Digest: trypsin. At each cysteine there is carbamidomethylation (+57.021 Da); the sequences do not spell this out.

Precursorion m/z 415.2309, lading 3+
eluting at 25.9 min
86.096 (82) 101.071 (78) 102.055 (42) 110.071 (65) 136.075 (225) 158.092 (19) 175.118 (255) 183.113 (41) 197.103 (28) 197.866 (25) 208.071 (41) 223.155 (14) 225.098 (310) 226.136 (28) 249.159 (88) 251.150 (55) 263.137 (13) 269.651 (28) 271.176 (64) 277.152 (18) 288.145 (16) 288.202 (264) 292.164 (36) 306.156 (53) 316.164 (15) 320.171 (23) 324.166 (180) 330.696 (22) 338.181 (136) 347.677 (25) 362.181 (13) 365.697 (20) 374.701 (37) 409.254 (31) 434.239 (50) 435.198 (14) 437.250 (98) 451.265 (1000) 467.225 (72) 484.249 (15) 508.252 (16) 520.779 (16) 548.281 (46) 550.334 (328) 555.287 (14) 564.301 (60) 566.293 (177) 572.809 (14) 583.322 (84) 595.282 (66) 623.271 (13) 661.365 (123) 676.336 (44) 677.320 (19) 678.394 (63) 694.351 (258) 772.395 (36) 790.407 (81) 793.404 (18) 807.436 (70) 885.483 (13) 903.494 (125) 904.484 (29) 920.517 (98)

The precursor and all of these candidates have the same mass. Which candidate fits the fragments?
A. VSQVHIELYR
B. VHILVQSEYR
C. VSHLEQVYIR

Answer: C (VSHLEQVYIR).

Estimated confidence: 99%
Matched peaks: 175.12: y1 +R, 288.20: y2 +I, 451.27: y3 +Y, 226.14: y3++, 550.33: y4 +V, 678.39: y5 +Q, 807.44: y6 +E, 920.52: y7 +L, 572.81: y9++ +SH, 324.17: b3 +VSH, 437.25: b4 +L, 566.29: b5 +E, 694.35: b6 +Q, 347.68: b6++, 158.09: y1-NH3, 271.18: y2-NH3, 434.24: y3-NH3, 661.37: y5-NH3, 790.41: y6-NH3, 903.49: y7-NH3, 520.78: y8-NH3++, 306.16: b3-H2O, 548.28: b5-H2O, 676.34: b6-H2O, 677.32: b6-NH3, 409.25: a4, 197.10: int. SH-CO, 223.16: int. HL-CO, 225.10: int. SH, 249.16: int. YI-CO, 251.15: int. HL, 263.14: int. VY, 277.15: int. YI, 320.17: int. SHL-H2O, 338.18: int. SHL, 467.23: int. SHLE, 508.25: int. HLEQ, 86.10: immonium L/I, 101.07: immonium Q, 102.06: immonium E, 110.07: immonium H, 136.08: immonium Y